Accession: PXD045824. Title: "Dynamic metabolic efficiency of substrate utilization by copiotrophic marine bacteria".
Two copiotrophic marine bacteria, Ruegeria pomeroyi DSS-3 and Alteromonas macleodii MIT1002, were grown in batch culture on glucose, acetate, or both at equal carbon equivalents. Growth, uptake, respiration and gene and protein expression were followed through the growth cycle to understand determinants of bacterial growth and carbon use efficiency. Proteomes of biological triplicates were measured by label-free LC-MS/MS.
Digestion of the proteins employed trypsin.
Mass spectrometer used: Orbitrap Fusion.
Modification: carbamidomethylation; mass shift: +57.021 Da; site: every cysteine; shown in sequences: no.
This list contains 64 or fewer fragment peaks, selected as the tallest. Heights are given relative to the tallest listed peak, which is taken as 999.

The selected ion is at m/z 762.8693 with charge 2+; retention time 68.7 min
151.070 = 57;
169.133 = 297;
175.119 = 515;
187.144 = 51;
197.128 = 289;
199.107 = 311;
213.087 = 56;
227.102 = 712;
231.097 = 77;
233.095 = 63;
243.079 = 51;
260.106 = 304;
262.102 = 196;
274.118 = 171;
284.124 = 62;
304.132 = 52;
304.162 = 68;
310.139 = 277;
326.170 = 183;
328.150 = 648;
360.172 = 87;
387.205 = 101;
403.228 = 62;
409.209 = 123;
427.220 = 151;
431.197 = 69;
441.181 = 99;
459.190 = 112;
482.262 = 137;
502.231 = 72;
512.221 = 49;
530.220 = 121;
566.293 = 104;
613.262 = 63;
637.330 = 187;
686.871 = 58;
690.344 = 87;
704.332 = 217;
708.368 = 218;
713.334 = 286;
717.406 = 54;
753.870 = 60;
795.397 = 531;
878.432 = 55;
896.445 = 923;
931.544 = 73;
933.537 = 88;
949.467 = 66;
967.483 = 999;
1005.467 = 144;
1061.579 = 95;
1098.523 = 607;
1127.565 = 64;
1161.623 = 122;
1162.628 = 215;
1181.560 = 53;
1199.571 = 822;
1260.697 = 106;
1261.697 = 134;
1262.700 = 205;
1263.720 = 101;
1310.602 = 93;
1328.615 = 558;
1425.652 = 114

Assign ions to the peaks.
mz,ion
175.119,y1 +R
304.162,y2 +E
403.228,y3 +V
566.293,y4 +Y
637.330,y5 +A
708.368,y6 +A
795.397,y7 +S
896.445,y8 +T
967.483,y9 +A
1098.523,y10 +M
1199.571,y11 +T
1328.615,y12 +E
713.334,y13++ +P
197.128,b2 +VP
326.170,b3 +E
427.220,b4 +T
878.432,y8-H2O
949.467,y9-H2O
1181.560,y11-H2O
1310.602,y12-H2O
704.332,y13-H2O++
409.209,b4-H2O
169.133,a2
753.870,parent-H2O++
199.107,PE-CO internal
213.087,ET-H2O internal
227.102,PE internal
231.097,ET internal
233.095,TM internal
304.132,TMA internal
310.139,PET-H2O internal
328.150,PET internal
459.190,PETM internal

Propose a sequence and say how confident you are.
VPETMATSAAYVER
Match probability: 99%

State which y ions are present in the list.
y1, y2, y3, y4, y5, y6, y7, y8, y9, y10, y11, y12 and y13.